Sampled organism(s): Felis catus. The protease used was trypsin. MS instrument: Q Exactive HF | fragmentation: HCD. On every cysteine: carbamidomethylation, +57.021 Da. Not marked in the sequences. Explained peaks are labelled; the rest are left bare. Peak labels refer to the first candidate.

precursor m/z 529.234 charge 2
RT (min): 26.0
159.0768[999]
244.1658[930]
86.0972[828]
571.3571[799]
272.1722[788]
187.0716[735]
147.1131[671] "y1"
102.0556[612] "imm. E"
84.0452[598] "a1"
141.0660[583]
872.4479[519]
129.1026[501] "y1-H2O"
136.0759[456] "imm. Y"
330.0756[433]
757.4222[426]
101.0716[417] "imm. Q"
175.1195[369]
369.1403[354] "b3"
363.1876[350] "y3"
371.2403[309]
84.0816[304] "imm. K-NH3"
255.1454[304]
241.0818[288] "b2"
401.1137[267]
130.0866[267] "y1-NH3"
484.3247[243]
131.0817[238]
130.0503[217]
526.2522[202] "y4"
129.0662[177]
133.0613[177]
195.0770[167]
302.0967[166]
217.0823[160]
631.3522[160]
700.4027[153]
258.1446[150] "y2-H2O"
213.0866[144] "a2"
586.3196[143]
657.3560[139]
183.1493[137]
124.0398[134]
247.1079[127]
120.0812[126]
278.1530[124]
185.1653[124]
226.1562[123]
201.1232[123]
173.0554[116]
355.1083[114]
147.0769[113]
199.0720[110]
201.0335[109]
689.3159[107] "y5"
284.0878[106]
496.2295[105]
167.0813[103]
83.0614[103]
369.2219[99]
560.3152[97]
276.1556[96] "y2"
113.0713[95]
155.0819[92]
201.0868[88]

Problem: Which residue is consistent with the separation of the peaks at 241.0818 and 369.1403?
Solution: Spacing 128.0585 -> glutamine (Q), residue mass 128.0586.

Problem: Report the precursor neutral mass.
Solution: 1056.453 Da, found by subtracting 1.00728 from the m/z and multiplying the difference by 2.

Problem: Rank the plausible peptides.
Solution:
1. [-17.0265]-QEQYYSEK 99%
Probable second peptide in the scan: GEDGESLVPR [z=2] - 175.1195 y1, 187.0716 b2, 272.1722 y2, 302.0967 b3, 371.2403 y3, 484.3247 y4, 571.3571 y5, 700.4027 y6, 757.4222 y7, 872.4479 y8